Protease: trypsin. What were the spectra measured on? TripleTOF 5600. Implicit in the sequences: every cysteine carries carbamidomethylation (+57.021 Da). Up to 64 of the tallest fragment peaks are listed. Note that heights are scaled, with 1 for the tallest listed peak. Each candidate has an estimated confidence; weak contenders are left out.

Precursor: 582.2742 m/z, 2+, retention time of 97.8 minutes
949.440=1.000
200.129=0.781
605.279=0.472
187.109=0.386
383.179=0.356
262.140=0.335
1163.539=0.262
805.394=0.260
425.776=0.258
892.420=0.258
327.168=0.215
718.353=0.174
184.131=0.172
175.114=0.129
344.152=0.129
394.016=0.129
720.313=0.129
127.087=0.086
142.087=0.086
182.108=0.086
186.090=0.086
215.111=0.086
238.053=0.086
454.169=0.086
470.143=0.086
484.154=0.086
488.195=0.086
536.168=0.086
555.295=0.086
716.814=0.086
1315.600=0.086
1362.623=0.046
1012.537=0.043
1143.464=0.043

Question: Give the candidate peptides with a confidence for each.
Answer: DVGSSLVEDDK
Est. probability: 99%
Other contenders: none found

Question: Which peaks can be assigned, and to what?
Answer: 187.109 -> a2, 262.140 -> y2, 488.195 -> y4-H2O, 605.279 -> y5, 718.353 -> y6, 805.394 -> y7, 892.420 -> y8, 949.440 -> y9, 1163.539 -> precursor

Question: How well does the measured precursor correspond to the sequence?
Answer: Against the calculated m/z of 582.2750, the error is -1.3 ppm.

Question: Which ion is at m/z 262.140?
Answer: What appears at m/z 262.140 is y2, namely the last 2 residues (DK), charge 1+.

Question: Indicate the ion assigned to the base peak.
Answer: m/z 949.440 corresponds to y9, i.e. the last 9 residues (GSSLVEDDK), charge 1+.

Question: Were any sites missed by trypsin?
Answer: Count: 0.